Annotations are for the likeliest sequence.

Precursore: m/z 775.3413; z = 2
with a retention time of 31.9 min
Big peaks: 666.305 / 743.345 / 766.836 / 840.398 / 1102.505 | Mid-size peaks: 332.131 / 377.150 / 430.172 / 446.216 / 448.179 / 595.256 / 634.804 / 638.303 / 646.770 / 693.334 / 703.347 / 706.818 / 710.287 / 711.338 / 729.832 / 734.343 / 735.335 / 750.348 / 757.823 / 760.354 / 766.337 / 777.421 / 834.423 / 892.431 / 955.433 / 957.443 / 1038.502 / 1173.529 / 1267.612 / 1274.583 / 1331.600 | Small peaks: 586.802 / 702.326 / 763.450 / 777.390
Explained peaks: 377.150 [b4]; 430.172 [b5-H2O]; 448.179 [b5]; 595.256 [b6]; 666.305 [y11^2]; 693.334 [y5]; 710.287 [b7]; 743.345 [precursor-CH4SO^2]; 766.337 [precursor-H2O^2]; 766.836 [precursor-NH3^2]; 840.398 [y6]; 955.433 [y7]; 1038.502 [y8-CH4SO]; 1102.505 [y8]; 1173.529 [y9]; 1267.612 [y11-CH4SO]; 1274.583 [y10]; 1331.600 [y11]
Candidates:
1. M[Oxidation]AGTAFDFENM[Oxidation]KR - high
Formula: C65H100N18O22S2 | Precursor mass error: -1.3 ppm | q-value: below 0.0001 | Neutral mass: 1548.668 Da

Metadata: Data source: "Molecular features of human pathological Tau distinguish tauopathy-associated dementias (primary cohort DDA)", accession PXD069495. The sample is from Homo sapiens. Digestion was done with trypsin. Data acquired on timsTOF Pro.